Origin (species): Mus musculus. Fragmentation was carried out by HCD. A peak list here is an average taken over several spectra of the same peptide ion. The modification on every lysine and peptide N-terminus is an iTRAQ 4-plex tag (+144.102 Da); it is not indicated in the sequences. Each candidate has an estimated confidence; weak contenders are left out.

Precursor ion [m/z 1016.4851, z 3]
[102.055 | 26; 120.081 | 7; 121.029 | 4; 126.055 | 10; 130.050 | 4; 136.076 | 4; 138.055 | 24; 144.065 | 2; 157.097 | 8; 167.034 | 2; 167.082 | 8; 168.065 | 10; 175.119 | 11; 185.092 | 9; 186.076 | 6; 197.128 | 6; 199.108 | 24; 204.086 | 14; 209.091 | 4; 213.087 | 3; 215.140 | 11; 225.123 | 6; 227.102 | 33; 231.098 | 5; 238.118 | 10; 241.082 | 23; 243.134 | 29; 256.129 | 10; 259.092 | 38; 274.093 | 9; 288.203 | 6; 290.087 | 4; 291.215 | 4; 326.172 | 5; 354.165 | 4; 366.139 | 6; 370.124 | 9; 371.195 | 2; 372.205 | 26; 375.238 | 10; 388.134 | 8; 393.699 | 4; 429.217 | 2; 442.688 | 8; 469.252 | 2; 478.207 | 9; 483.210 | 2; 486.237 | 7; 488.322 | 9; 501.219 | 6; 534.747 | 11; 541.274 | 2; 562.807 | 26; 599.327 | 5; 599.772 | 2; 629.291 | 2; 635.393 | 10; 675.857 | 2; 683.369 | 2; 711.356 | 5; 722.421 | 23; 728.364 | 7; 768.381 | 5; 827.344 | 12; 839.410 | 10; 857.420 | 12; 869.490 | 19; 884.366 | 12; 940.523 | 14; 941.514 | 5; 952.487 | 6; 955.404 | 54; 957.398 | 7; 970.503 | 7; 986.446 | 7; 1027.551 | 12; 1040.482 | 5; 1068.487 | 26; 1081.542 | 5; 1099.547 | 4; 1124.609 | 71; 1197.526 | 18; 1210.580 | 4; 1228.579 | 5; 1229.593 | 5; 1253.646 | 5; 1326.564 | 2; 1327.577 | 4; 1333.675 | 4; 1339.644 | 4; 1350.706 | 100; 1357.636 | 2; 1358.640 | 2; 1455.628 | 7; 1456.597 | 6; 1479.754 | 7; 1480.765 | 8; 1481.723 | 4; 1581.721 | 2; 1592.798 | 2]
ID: ASS[Phospho]PPYGALEEELEPEPSAFSFLSLR, 0.85; or AS[Phospho]SPPYGALEEELEPEPSAFSFLSLR, 0.10
Modifications: phosphorylation on S3; Formula: C132[13C]3H204N30[15N]O47P; Order not fixed by the main ion series: A1-Y6
Interpreted peaks for the first candidate:
y1: 175.119
y2: 288.203
y3: 375.238
y4: 488.322
y5: 635.393
y6: 722.421
y7: 869.490
y8: 940.523
y9: 1027.551
y10: 1124.609
y10^2+: 562.807
y11: 1253.646
y12: 1350.706
y12^2+: 675.857
y13: 1479.754
b6: 827.344
b7: 884.366
b8: 955.404
b9: 1068.487
b10: 1197.526
b11: 1326.564
b12: 1455.628
y12-17: 1333.675
b3-98: 372.205
b4-98: 469.252
b8-98: 857.420
b9-98: 970.503
b10-98: 1099.547
b11-98: 1228.579
b12-98: 1357.636
a9: 1040.482
int(PS-28): 157.097
int(PS-18): 167.082
int(PS): 185.092
int(EP-28): 199.108
int(EP-18): 209.091
int(LE-28): 215.140
int(LE-18): 225.123
int(EP): 227.102
int(EE-28): 231.098
int(PSA-18): 238.118
int(EE-18): 241.082
int(LE): 243.134
int(PSA): 256.129
int(EE): 259.092
int(EEE-18): 370.124
int(GALE): 371.195
int(EEE): 388.134
int(PPYGA): 486.237
int(LEEE): 501.219
int(PPYGAL): 599.327
int(PEPSAF): 629.291
E immonium: 102.055
F immonium: 120.081
Y immonium: 136.076
y8 isotope: 941.514
b11-98 isotope: 1229.593
b12-98 isotope: 1358.640
y13 isotope: 1480.765